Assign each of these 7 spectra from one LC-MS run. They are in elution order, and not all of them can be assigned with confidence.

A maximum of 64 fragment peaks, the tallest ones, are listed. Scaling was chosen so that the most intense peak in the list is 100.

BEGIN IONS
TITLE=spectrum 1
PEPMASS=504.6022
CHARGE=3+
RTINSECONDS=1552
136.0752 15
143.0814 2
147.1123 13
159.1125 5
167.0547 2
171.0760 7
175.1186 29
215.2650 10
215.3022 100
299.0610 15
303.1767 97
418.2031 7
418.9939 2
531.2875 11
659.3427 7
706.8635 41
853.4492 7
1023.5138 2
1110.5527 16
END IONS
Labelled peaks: y2 = 303.1767; y12++ = 706.8635; y1 = 175.1186; y4 = 531.2875; y5 = 659.3427; y3 = 418.2031; b8 = 853.4492; a2 = 159.1125; y9-H2O = 1023.5138
Match: VSQRPVGEQIDQR
Assignment confidence: 0.98

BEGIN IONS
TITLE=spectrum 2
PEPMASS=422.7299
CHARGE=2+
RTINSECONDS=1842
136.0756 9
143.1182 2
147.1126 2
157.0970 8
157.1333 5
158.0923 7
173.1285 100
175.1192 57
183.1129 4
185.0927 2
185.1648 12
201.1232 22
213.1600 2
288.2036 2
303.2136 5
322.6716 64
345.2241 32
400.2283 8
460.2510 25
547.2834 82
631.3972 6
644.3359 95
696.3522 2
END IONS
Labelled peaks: a2 = 173.1285; y6 = 644.3359; y5 = 547.2834; y6++ = 322.6716; y1 = 175.1192; y3 = 345.2241; y4 = 460.2510; b2 = 201.1232; PS-CO internal = 157.0970; y1-NH3 = 158.0923; b2-H2O = 183.1129; PS internal = 185.0927
Match: SLPSDVAR
Assignment confidence: 0.90

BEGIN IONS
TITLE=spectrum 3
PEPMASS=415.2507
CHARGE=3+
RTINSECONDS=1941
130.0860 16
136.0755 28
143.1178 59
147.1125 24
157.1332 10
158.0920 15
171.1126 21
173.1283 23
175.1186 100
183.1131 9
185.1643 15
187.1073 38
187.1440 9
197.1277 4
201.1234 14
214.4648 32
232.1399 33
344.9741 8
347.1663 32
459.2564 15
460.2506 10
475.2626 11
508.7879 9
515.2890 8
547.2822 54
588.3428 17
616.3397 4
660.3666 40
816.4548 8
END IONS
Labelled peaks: y1 = 175.1186; y2 = 232.1399; y3 = 347.1663; y5 = 588.3428; y8++ = 459.2564; y1-NH3 = 158.0920; y4 = 475.2626; y9++ = 508.7879; y7 = 816.4548
Match: VKVTEVLKDGR
Assignment confidence: 0.99

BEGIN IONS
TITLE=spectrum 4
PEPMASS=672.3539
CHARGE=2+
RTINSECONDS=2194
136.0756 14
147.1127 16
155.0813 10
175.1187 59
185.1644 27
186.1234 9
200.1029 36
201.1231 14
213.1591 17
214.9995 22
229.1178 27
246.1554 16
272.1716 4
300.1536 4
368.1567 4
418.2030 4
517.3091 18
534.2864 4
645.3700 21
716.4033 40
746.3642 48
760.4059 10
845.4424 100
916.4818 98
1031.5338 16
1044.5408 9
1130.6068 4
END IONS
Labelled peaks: y1 = 175.1187; y7 = 716.4033; b2 = 229.1178; y6 = 645.3700; y5 = 517.3091; y2 = 246.1554; a2 = 201.1231; y10 = 1044.5408; b3 = 300.1536
Match: LDAEAQAQATVAR
Assignment confidence: 0.95

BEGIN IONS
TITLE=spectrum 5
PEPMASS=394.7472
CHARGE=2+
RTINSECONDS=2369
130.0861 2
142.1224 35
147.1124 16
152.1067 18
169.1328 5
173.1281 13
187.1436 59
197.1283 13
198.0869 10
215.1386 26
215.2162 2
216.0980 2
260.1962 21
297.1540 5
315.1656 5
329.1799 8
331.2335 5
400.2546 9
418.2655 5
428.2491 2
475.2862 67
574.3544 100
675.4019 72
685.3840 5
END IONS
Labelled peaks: y6 = 574.3544; y7 = 675.4019; y5 = 475.2862; a2 = 187.1436; b2 = 215.1386; y2 = 260.1962; y1 = 147.1124; b2-H2O = 197.1283; GSA-H2O internal = 198.0869; y4-H2O = 400.2546; GSAL internal = 329.1799; y4 = 418.2655; y3 = 331.2335; VGSA internal = 315.1656; GSA internal = 216.0980; y1-NH3 = 130.0861
Match: LTVGSALK
Assignment confidence: 0.99

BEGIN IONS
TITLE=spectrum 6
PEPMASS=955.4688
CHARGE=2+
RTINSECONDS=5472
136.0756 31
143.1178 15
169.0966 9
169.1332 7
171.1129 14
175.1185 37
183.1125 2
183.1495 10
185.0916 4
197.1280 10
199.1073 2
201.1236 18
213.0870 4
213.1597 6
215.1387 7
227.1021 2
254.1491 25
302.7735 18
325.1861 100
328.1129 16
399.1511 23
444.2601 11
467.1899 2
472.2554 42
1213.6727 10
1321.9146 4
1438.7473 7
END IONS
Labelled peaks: none made
Match: unassigned

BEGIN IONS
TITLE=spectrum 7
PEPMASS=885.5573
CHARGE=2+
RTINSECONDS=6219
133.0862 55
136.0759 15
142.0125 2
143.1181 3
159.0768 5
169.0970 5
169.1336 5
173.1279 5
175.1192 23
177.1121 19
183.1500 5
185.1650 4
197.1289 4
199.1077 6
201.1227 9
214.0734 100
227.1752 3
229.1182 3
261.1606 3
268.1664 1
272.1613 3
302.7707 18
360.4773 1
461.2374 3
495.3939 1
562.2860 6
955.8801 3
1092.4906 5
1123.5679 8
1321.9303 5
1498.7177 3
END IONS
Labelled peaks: none made
Match: no peptide assigned

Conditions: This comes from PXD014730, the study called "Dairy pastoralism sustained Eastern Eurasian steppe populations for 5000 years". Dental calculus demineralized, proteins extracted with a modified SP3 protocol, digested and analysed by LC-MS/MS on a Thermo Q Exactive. Conditions of this sample: organism: Homo sapiens (ancient); material: dental calculus; extract: demineralized, SP3 protein extraction. Cleaved with trypsin. Source instrument: Q Exactive.